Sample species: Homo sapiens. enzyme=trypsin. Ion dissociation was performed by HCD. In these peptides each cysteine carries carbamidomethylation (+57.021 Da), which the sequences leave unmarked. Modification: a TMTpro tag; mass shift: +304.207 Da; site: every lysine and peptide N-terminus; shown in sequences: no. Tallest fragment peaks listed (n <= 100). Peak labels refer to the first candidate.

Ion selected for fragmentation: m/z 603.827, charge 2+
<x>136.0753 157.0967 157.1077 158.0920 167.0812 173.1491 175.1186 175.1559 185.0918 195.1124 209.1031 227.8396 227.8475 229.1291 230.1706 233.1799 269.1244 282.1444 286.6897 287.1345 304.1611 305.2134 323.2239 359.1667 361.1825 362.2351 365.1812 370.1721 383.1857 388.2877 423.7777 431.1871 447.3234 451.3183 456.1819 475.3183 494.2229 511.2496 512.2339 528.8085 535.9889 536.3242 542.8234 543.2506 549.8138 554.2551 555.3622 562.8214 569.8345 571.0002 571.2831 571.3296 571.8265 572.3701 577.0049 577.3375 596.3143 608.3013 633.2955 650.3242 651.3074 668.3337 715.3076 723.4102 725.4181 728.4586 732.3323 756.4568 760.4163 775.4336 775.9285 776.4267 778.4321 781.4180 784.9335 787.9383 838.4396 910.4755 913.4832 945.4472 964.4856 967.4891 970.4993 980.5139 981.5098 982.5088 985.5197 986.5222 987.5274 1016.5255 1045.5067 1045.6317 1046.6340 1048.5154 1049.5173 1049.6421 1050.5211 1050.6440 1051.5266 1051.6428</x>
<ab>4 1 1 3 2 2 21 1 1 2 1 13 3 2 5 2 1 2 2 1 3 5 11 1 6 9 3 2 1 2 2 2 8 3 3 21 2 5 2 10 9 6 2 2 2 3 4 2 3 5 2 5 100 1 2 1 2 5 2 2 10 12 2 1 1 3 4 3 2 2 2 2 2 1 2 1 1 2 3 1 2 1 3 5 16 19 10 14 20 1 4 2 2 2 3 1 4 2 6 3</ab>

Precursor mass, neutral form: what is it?
It comes to 1205.639 Da, via (m/z − 1.00728) × 2.

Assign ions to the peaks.
175.1186 → y1
304.1611 → y2
732.3323 → y6
362.2351 → b1
475.3183 → b2
572.3701 → b3
756.4568 → b5
157.1077 → y1-H2O
158.0920 → y1-NH3
287.1345 → y2-NH3
571.2831 → y5-CH4SO
668.3337 → y6-CH4SO
715.3076 → y6-NH3
781.4180 → y7-CH4SO
447.3234 → a2
728.4586 → a5
571.8265 → parent-CH4SO²⁺
305.2134 → whole tag

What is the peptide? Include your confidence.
{"GLPPSM[+15.9949]ER": 0.99}